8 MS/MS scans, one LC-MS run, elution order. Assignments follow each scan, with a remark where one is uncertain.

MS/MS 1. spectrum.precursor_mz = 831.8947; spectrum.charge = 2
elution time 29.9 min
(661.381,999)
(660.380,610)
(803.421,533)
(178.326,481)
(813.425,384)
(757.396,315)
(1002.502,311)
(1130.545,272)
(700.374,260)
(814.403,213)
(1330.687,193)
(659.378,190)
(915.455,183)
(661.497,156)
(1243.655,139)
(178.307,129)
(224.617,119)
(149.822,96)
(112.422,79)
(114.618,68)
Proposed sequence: GM[Oxidation]QSLQSSAGPGSGLNR
Posterior probability: 0.90
Species: Rhodotorula toruloides
Peak labels: {"700.374": "y7", "757.396": "y8", "915.455": "y10", "1002.502": "y11", "1130.545": "y12", "1243.655": "y13", "1330.687": "y14"}

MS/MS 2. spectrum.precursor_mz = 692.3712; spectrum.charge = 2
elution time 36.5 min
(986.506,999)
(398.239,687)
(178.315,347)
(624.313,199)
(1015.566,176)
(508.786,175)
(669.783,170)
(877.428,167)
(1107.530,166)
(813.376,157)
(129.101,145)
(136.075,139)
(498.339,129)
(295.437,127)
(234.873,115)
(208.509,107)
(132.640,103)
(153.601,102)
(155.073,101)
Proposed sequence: [Gln->pyro-Glu]-QQDIRPPPAPPGK
Posterior probability: 0.60
Peak labels: {"129.101": "y1-H2O", "398.239": "y4", "624.313": "b5", "986.506": "b9"}

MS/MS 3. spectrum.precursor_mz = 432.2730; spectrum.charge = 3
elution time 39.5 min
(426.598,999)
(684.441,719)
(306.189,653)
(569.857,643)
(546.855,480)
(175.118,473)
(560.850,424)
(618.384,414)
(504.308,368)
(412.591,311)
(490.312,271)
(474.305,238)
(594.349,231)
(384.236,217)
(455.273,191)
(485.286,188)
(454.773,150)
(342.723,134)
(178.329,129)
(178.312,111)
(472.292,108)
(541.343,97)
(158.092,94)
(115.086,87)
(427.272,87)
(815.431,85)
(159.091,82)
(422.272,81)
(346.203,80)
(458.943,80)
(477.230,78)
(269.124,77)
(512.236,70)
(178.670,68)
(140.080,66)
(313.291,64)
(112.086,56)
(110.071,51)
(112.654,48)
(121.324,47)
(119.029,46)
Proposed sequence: RGGLARPLSVLR
Posterior probability: 0.99
Species: Rhodotorula toruloides
Peak labels: {"112.086": "immonium R-NH3", "158.092": "y1-NH3", "175.118": "y1", "306.189": "b6++", "342.723": "y6++", "346.203": "b7-NH3++", "384.236": "b4", "426.598": "parent-NH3+++", "454.773": "b9++", "455.273": "b5", "474.305": "y4", "504.308": "b10++", "541.343": "y10++", "560.850": "b11++", "569.857": "y11++", "594.349": "b6-NH3", "684.441": "y6"}

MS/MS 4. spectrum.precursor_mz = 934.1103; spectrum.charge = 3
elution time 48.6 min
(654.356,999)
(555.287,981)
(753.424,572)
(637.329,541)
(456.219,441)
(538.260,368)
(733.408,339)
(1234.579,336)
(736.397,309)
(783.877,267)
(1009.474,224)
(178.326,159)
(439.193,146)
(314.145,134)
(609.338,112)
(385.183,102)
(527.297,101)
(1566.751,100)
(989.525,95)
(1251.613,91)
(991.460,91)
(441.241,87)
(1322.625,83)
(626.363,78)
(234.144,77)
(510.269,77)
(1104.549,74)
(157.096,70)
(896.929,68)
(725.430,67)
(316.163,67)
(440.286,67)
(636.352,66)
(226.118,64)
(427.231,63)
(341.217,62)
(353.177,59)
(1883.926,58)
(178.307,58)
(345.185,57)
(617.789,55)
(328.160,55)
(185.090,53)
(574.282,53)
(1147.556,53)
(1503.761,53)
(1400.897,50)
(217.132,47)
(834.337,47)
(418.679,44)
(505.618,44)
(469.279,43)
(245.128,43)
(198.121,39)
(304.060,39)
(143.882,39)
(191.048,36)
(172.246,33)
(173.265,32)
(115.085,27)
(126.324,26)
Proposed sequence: SPPAPHSATYPQPFAM[Oxidation]DQQPSTTLSK
Posterior probability: 0.90
Peak labels: {"157.096": "a2", "185.090": "b2", "234.144": "y2", "316.163": "internal PFA", "353.177": "b4", "617.789": "b12++", "636.352": "y6", "733.408": "y7", "783.877": "y14++", "989.525": "y9", "991.460": "b10-H2O", "1009.474": "b10", "1104.549": "y10", "1234.579": "b12", "1322.625": "y12", "1566.751": "y14"}

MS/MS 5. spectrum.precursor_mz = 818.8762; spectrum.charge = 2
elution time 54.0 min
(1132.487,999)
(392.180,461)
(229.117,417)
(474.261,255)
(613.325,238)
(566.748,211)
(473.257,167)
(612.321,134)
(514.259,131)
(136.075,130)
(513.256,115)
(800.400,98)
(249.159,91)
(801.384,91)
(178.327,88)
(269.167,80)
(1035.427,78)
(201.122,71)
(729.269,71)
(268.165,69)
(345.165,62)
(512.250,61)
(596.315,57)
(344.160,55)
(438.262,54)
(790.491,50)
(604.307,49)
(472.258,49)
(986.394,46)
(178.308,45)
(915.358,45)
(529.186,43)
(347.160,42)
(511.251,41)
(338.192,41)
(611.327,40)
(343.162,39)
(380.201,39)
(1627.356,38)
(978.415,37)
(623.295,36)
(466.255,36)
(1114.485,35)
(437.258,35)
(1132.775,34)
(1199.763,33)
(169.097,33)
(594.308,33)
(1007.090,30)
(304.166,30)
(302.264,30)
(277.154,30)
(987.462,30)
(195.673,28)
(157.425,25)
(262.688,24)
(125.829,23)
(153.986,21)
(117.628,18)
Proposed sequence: VEYIPGGSDDAEWAK
Posterior probability: 0.90
Peak labels: {"136.075": "immonium Y", "201.122": "a2", "229.117": "b2", "249.159": "internal YI-CO", "268.165": "internal IPG", "277.154": "internal YI", "392.180": "b3", "529.186": "internal PGGSDD", "566.748": "y11++", "604.307": "y5", "623.295": "y12++", "978.415": "y9", "1035.427": "y10", "1114.485": "y11-H2O", "1132.487": "y11"}

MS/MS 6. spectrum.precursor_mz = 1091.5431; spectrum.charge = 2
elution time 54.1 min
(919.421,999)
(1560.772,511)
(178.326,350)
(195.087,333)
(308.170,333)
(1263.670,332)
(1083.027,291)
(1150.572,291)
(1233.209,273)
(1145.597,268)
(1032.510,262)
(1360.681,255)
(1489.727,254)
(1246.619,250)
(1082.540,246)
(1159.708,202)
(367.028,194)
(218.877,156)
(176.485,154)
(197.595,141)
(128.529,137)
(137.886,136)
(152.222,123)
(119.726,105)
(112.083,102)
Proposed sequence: GHLSNLAENTLIGATNDQTGR
Posterior probability: 0.90
Peak labels: {"195.087": "b2", "308.170": "b3", "919.421": "y9", "1032.510": "y10", "1082.540": "parent-H2O++", "1083.027": "parent-NH3++", "1145.597": "y11", "1150.572": "b11", "1246.619": "y12", "1263.670": "b12", "1360.681": "y13", "1489.727": "y14", "1560.772": "y15"}

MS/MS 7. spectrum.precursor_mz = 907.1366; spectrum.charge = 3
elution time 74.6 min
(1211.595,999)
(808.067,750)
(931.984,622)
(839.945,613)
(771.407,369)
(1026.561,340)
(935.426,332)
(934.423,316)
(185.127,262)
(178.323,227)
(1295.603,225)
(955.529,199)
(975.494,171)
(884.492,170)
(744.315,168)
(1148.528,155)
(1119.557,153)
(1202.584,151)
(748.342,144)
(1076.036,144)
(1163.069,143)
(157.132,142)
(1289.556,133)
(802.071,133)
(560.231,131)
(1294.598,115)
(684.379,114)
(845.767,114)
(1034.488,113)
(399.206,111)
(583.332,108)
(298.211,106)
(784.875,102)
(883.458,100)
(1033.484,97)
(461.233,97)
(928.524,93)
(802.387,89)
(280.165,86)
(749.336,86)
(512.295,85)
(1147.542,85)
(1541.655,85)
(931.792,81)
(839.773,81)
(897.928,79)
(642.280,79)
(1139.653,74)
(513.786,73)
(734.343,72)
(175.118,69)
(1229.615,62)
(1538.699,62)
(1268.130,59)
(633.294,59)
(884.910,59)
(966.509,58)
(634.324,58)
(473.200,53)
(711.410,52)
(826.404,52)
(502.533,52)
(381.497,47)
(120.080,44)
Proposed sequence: ALLPSSSNSPSPGPSNSLAALSTAISHR
Posterior probability: 0.99
Peak labels: {"157.132": "a2", "175.118": "y1", "185.127": "b2", "298.211": "b3", "399.206": "y3", "473.200": "internal PSSSN", "512.295": "y4", "513.786": "y10++", "560.231": "internal PSSSNS", "583.332": "y5", "684.379": "y6", "771.407": "y7", "808.067": "y25+++", "839.945": "y17++", "883.458": "y18++", "884.492": "y8", "931.984": "y19++", "955.529": "y9", "966.509": "y20-H2O++", "975.494": "y20++", "1026.561": "y10", "1076.036": "y22++", "1119.557": "y23++", "1139.653": "y11", "1163.069": "y24++", "1202.584": "y25-H2O++", "1211.595": "y25++", "1268.130": "y26++"}

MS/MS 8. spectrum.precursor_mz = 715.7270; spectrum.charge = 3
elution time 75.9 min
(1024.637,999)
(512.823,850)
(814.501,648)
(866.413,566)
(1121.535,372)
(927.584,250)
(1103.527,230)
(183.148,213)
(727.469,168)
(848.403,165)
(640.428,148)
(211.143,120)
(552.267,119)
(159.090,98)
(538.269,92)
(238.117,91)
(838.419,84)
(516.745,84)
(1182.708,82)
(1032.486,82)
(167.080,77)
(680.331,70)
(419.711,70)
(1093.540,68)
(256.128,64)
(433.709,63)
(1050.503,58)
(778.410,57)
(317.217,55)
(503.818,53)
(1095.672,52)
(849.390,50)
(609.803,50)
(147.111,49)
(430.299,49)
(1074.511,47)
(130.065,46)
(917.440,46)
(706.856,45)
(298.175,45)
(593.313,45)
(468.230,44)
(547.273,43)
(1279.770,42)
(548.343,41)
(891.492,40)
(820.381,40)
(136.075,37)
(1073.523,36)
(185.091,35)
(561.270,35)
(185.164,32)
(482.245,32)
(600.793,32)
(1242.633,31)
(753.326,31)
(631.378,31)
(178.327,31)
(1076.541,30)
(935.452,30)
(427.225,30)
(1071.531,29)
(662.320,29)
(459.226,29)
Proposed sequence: LVEHNSWPSAPLSSPIIGLK
Posterior probability: 0.99
Peak labels: {"147.111": "y1", "159.090": "immonium W", "167.080": "internal PS-H2O", "183.148": "internal PL-CO", "185.091": "internal PS", "185.164": "a2", "211.143": "internal PL", "238.117": "internal PSA-H2O", "256.128": "internal PSA", "298.175": "internal PLS", "317.217": "y3", "430.299": "y4", "433.709": "b7++", "503.818": "y10-H2O++", "512.823": "y10++", "516.745": "b9-H2O++", "548.343": "y11++", "552.267": "b10-H2O++", "561.270": "b10++", "600.793": "b11-H2O++", "609.803": "b11++", "631.378": "y13-H2O++", "662.320": "b6-H2O", "680.331": "b6", "727.469": "y7", "814.501": "y8", "838.419": "a7", "848.403": "b7-H2O", "849.390": "b7-NH3", "866.413": "b7", "927.584": "y9", "1024.637": "y10", "1032.486": "b9-H2O", "1050.503": "b9", "1093.540": "a10", "1095.672": "y11", "1103.527": "b10-H2O", "1121.535": "b10", "1182.708": "y12", "1279.770": "y13"}

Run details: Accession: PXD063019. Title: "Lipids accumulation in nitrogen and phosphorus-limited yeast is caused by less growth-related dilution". The study covers Yarrowia lipolytica and Rhodotorula toruloides. The sample: strain: IFO0880; material: cells; method: label-free data-dependent acquisition, Orbitrap Fusion Lumos. Protein cleavage by trypsin. Ions fragmented via HCD.